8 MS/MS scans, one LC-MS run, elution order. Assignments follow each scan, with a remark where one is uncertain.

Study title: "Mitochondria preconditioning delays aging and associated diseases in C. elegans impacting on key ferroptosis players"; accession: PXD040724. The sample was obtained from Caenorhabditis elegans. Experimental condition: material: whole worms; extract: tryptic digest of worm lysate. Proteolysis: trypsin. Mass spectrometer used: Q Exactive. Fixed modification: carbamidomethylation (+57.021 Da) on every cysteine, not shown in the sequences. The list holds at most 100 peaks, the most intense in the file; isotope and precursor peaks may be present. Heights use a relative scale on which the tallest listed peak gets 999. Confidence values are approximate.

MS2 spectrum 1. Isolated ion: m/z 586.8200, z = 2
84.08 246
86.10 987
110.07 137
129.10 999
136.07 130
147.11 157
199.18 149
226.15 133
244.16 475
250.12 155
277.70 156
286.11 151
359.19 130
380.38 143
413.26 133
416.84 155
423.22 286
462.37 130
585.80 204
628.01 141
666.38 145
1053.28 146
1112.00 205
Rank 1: TKEFPPLDPK via the M+1 peak
Estimated probability: 0.80
Matched peaks: 129.10 = y1-H2O+ | 86.10 = L/I immonium | 244.16 = y2+ | 423.22 = PPLD internal | 84.08 = K-NH3 immonium | 147.11 = y1+ | 666.38 = y6+ | 359.19 = b3+

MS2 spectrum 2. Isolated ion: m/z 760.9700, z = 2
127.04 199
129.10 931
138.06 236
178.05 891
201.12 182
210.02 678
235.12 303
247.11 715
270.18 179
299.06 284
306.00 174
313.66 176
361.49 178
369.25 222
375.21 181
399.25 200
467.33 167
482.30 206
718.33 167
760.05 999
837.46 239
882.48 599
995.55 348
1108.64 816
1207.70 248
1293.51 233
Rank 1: AKLVIIANNTPPLR via the M+1 peak
Estimated probability: 0.80
Next best: KALVIIANNTPPLR via the M+1 peak (0.05)
Matched peaks (top candidate): 1108.64 = y10+ | 882.48 = y8+ | 995.55 = y9+ | 1207.70 = y11+ | 482.30 = y4+

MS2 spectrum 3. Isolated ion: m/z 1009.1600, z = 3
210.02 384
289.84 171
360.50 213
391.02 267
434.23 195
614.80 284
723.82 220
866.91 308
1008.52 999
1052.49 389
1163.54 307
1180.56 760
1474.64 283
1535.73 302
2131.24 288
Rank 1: RVQSSLDTQETLMN[+0.9840]QIQAANNTFTGEK
Estimated probability: 0.15
Next best: RVQSSLDTQETLMNQIQAANNTFTGEK via the M+1 peak (0.15); RVQ[+0.9840]SSLDTQETLMNQIQAANNTFTGEK (0.10); RVQSSLDTQ[+0.9840]ETLMNQIQAANNTFTGEK (0.10)
Matched peaks (top candidate): 1180.56 = y11+ | 1052.49 = y10+ | 866.91 = b15++ | 1163.54 = y11-NH3+ | 614.80 = b11-NH3++ | 434.23 = y4+

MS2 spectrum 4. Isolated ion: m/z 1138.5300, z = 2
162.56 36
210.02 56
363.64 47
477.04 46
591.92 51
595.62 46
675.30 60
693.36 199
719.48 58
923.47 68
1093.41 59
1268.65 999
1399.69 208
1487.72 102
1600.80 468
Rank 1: TSSENGVNSMPTFMVFQSGVR via the M+1 peak
Estimated probability: 0.70
Next best: TSSEN[+0.9840]GVNSMPTFMVFQSGVR (0.15)
Source protein: Thioredoxin-like protein (txl-1, G5EES9)
Matched peaks (top candidate): 1268.65 = y11+ | 1399.69 = y12+ | 693.36 = y6+ | 923.47 = y8+ | 675.30 = b7+

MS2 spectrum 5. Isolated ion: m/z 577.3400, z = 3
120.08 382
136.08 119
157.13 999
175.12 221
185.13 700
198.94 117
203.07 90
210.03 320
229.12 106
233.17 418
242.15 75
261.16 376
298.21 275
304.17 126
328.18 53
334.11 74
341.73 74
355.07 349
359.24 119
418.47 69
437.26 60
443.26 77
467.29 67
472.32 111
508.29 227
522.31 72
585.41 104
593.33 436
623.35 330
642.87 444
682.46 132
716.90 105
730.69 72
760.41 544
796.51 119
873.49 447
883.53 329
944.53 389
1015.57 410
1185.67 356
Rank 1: AILFVGLAALHTSFLR via the M+1 peak
Estimated probability: 0.99
Chemical formula: C83H133N21O19; Theoretical neutral mass: 1728.0087 Da; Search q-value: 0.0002; Source protein: Peroxidase skpo-1 (skpo-1, Q20616)
Matched peaks: 157.13 = a2+ | 185.13 = b2+ | 760.41 = y6+ | 873.49 = y7+ | 642.87 = y12++ | 593.33 = y11++ | 233.17 = LF-CO internal | 1015.57 = y9+ | 944.53 = y8+ | 120.08 = F immonium | 261.16 = LF internal | 1185.67 = y11+ | 623.35 = y5+ | 298.21 = b3+ | 508.29 = y9++ | 175.12 = y1+ | 304.17 = FVG internal | 242.15 = GLA internal | 522.31 = y4+

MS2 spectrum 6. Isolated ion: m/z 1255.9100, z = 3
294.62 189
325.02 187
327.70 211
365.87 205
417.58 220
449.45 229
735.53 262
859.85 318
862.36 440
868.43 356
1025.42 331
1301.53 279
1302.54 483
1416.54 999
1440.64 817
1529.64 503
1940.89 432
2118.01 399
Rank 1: LADDGTVLTPDGKPTN[+0.9840]DDPLSLIDFEYCSYNYR
Estimated probability: 0.55
Matched peaks: 1416.54 = y10+ | 1440.64 = y24++ | 1529.64 = y11+ | 862.36 = y6+ | 868.43 = b9-H2O+ | 1025.42 = y7+ | 1301.53 = y9+

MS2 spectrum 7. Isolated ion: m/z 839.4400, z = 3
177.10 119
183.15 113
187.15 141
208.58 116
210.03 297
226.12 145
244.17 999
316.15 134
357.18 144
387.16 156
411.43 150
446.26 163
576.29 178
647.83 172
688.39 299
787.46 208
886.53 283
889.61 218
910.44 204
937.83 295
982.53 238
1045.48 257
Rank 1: LTNESEEIEIAATDLVVLEELGK via the M+1 peak
Estimated probability: 0.60
Matched peaks: 688.39 = y6+ | 886.53 = y8+ | 1045.48 = b9+ | 787.46 = y7+ | 446.26 = y4+ | 187.15 = a2+

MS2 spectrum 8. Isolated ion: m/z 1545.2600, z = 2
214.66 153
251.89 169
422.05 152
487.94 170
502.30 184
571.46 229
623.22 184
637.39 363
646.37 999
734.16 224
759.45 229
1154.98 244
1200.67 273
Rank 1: YDYENVDAAGANLLMTFLEAQLPAFVGR via the M+1 peak
Estimated probability: 0.45
Next best: YDYENVDAAGAN[+0.9840]LLMTFLEAQLPAFVGR (0.05); YDYEN[+0.9840]VDAAGANLLMTFLEAQLPAFVGR (0.05)
Matched peaks (top candidate): 646.37 = y6+ | 1200.67 = y11+ | 759.45 = y7+